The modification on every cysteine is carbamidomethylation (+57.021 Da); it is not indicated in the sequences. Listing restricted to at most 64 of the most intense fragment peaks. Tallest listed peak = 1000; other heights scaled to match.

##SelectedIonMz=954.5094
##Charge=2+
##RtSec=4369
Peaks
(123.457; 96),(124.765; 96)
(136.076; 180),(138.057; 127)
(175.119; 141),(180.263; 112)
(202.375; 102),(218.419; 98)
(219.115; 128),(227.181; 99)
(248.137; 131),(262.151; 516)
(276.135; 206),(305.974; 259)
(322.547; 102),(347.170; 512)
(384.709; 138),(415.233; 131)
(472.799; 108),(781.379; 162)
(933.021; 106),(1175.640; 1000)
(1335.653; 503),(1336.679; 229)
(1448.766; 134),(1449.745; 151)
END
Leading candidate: QFALLCPALLYQIDSR
Est. probability: 99%
Mods: only the fixed ones
Precursor error: +3.5 ppm
Bond coverage: 8 of 15
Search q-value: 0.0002
Source protein: Zinc transporter ZIP5 (SLC39A5, Q6ZMH5)
Residues: 180-195
Species: Homo sapiens
Measured neutral mass: 1907.004 Da
Order not fixed by the main ion series: Q1-F2, P7-L10, Y11-D14
Peaks accounted for:
175.12 y1
262.15 y2
781.38 y6
1175.64 y10
1335.65 y11
1448.77 y12
276.14 b2
347.17 b3
248.14 a2
219.12 FA internal
136.08 immonium Y

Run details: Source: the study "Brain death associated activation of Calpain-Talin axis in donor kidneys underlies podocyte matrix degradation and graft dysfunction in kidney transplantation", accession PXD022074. Material from Homo sapiens was analysed. Sample details: run type: fraction series; material: kidney cortex biopsy, pooled; fraction: gel slice 11. Peptides were produced with trypsin as the protease. Instrument for these spectra: Q Exactive HF.